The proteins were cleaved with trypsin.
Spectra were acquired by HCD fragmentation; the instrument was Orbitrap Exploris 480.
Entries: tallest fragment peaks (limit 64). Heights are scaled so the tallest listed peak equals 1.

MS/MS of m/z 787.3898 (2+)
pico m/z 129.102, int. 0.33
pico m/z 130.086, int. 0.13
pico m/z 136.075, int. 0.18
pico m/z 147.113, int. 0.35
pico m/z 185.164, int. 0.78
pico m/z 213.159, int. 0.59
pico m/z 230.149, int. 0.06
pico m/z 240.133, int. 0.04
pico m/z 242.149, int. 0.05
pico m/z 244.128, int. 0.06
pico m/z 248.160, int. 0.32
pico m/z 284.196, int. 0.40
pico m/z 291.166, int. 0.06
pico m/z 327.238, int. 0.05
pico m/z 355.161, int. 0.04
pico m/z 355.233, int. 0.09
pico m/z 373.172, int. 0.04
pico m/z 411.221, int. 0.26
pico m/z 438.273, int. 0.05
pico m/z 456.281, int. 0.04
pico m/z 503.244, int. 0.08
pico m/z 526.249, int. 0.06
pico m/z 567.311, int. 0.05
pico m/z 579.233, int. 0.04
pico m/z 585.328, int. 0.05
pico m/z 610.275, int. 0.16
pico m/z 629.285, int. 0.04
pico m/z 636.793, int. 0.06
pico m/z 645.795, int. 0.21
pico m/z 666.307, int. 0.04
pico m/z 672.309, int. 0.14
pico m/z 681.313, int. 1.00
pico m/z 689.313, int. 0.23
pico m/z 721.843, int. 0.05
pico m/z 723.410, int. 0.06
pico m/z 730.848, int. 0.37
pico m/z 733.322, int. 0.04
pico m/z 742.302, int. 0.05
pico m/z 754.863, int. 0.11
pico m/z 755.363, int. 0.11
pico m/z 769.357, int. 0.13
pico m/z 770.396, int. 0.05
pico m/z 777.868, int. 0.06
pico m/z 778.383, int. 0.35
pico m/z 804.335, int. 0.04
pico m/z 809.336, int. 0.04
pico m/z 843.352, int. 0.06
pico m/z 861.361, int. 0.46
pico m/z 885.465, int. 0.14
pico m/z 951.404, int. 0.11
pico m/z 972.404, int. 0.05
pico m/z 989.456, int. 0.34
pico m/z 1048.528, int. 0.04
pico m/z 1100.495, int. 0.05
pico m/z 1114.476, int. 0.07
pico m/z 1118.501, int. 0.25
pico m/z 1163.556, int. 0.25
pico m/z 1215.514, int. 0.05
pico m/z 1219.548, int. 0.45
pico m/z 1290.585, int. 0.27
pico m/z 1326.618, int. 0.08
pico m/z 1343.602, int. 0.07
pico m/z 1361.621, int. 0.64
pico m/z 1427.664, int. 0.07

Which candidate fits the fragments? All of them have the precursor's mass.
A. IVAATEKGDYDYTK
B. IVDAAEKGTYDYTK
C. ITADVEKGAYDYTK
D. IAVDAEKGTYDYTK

Choose A, IVAATEKGDYDYTK.

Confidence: 0.99
Ion assignments:
681.31 y12 2+
185.16 a2
1361.62 y12
213.16 b2
861.36 y7
1219.55 y10
284.20 b3
730.85 y13 2+
778.38 precursor-H2O 2+
147.11 y1
989.46 y8
129.10 y1-H2O
248.16 y2
1290.59 y11
411.22 y3
1118.50 y9
1163.56 b11
689.31 y5
645.80 y11 2+
136.08 imm(Y)
610.28 y10 2+
885.47 b9
672.31 y12-H2O 2+
130.09 y1-NH3
355.23 b4
1326.62 b12
1343.60 y12-H2O
1427.66 b13
526.25 y4
843.35 y7-H2O
244.13 AAT internal
636.79 y11-H2O 2+
230.15 y2-H2O
567.31 b6-H2O
1100.50 y9-H2O
327.24 a4
242.15 VAA internal
585.33 b6
438.27 b5-H2O
721.84 y13-H2O 2+
804.34 y6
456.28 b5
373.17 AATE internal
1048.53 b10